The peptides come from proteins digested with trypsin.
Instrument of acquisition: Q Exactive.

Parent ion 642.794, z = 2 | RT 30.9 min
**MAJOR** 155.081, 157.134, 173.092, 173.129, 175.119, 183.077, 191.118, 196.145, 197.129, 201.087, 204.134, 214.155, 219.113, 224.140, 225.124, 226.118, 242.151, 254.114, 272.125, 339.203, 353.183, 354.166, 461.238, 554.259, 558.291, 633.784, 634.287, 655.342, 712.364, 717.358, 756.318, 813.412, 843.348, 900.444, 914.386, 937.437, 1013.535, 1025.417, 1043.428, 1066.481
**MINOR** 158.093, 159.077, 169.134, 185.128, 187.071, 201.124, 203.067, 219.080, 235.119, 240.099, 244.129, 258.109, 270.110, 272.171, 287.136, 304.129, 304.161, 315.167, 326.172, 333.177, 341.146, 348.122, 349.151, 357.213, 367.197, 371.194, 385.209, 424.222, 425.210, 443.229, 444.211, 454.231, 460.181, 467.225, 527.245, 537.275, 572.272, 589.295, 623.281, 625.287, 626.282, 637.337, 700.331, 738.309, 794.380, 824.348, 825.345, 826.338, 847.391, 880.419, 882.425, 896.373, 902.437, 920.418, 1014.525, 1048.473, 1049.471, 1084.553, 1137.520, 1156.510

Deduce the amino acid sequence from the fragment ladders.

The precursor m/z of 642.794 at charge 2+ translates to a neutral mass of 1283.573 Da.

y series from the C-terminal end, starting value H2O + H+ (19.018):
y1 175.119: +156.101 = R
y2 304.161: +129.042 = E
y3 467.225: +163.064 = Y
y4 554.259: +87.034 = S
y6 756.318: +202.059 = a mass that would fit A + M, or D + S
y7 843.348: +87.030 = S
y8 914.386: +71.038 = A
y9 1043.428: +129.042 = E
y10 1156.510: +113.082 = L/I
The last y ion falls 128.07 short of MH+, which corresponds to Q

b-ion ladder, read starting at the N-terminus, from a single proton (1.007):
b2 242.151: +241.144 = a mass that would fit L/I + Q
b3 371.194: +129.043 = E

So far the sequence reads QLEAS<gap 202.059>SYER, with masses in place of the unread parts. Read L as L or I.

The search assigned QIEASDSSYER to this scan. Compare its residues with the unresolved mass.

DS weighs 202.059, for the gap of 202.059.
Its calculated mass is 1283.563 Da, and the precursor gives 1283.573.

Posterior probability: 0.99
Labelled peaks: y1+ (175.12); y2+ (304.16); y3+ (467.23); y4+ (554.26); y6+ (756.32); y7+ (843.35); y8+ (914.39); y9+ (1043.43); y10+ (1156.51); b2+ (242.15); b3+ (371.19); y1-NH3+ (158.09); y2-NH3+ (287.14); y5-H2O+ (623.28); y6-H2O+ (738.31); y7-H2O+ (825.35); y8-H2O+ (896.37); y9-H2O+ (1025.42); b2-H2O+ (224.14); b2-NH3+ (225.12); b3-H2O+ (353.18); b3-NH3+ (354.17); b4-H2O+ (424.22); b6-H2O+ (626.28); a2+ (214.16); precursor-H2O++ (633.78); internal-AS (159.08); internal-EA-CO (173.09); internal-EA-H2O (183.08); internal-EA (201.09); internal-SD (203.07); precursor-H2O++ iso1 (634.29)